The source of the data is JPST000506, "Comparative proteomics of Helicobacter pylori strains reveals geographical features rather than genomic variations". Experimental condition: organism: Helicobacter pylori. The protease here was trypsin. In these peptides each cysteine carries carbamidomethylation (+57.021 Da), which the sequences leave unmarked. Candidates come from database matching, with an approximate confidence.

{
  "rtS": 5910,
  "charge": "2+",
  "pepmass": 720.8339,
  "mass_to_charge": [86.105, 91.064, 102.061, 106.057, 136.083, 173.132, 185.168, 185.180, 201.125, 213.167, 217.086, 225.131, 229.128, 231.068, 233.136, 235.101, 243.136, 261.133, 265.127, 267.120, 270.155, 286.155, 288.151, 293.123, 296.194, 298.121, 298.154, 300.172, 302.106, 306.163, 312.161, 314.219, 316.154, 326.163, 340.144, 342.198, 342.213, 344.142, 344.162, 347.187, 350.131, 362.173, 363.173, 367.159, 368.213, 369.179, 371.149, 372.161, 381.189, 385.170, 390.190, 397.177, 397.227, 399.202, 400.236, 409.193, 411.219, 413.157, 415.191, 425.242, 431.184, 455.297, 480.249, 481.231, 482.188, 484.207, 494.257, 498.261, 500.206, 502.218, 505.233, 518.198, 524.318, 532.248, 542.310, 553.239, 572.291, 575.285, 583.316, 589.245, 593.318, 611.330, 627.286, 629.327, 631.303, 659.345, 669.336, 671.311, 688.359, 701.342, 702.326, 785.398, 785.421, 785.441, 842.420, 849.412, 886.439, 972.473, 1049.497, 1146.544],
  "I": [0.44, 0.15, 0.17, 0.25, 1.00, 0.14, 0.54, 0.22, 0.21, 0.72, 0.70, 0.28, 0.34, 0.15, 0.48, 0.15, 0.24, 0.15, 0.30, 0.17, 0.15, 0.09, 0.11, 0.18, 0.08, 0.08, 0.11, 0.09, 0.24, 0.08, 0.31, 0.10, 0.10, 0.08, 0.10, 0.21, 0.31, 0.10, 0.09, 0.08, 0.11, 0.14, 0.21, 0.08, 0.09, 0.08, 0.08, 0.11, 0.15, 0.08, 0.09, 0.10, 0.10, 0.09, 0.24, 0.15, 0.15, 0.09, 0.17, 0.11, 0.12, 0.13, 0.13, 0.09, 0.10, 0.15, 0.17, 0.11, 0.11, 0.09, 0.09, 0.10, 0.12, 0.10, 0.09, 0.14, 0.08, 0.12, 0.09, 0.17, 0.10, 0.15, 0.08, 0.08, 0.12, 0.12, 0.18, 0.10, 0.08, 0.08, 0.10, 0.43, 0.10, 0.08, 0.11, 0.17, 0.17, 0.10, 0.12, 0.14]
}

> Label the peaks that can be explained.
185.17 -> a2, 213.17 -> b2, 217.09 -> y2-H2O, 235.10 -> y2, 314.22 -> a3, 342.20 -> b3, 455.30 -> b4, 524.32 -> b5-H2O, 542.31 -> b5, 611.33 -> b6-H2O, 629.33 -> b6, 972.47 -> b9

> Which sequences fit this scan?
IVELSSLDDAYES
Estimated probability: 0.99
Runners-up: none